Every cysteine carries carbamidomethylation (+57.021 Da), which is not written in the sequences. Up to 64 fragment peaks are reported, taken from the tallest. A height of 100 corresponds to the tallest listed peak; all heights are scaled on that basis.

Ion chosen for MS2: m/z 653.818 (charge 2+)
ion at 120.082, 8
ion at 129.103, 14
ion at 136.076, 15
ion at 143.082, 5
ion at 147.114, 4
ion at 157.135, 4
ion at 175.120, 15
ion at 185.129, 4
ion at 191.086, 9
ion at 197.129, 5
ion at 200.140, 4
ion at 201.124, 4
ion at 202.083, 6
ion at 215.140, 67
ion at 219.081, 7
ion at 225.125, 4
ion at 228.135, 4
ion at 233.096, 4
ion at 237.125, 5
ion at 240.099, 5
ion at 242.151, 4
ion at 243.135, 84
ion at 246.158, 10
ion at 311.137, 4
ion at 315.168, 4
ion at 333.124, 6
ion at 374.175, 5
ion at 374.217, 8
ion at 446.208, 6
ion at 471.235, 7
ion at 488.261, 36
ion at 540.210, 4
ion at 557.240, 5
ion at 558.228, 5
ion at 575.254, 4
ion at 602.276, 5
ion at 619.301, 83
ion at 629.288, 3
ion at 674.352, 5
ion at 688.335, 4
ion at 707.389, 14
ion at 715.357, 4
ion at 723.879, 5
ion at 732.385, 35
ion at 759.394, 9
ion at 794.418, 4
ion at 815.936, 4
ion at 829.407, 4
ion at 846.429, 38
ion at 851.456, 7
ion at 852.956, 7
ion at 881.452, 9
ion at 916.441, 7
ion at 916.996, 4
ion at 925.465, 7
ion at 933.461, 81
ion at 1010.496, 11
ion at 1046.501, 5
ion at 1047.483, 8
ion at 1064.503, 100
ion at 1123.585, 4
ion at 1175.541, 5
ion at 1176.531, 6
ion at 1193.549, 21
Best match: IQ(+0.98)MSNLMNQAR
ID confidence: confident
Calculated mass: 1305.6169 Da
Protein's organism: Homo sapiens
Order not fixed by the main ion series: none
Fragment matches:
mz,ion
175.120,y1
191.086,int MS-CO
200.140,int NL-CO
202.083,int SN
215.140,a2
219.081,int MS
225.125,b2-H2O
228.135,int NL
243.135,b2
246.158,y2
315.168,int SNL
333.124,int MSN
374.175,b3
374.217,y3
446.208,int MSNL
471.235,y4-NH3
488.261,y4
557.240,b5-H2O
558.228,b5-NH3
575.254,b5
602.276,y5-NH3
619.301,y5
688.335,b6
715.357,y6-NH3
732.385,y6
829.407,y7-NH3
846.429,y7
916.441,y8-NH3
933.461,y8
1046.501,y9-H2O
1047.483,y9-NH3
1064.503,y9
1175.541,y10-H2O
1193.549,y10

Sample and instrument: The sample was obtained from Homo sapiens. Protease for the digest: trypsin. The method of fragmentation was HCD.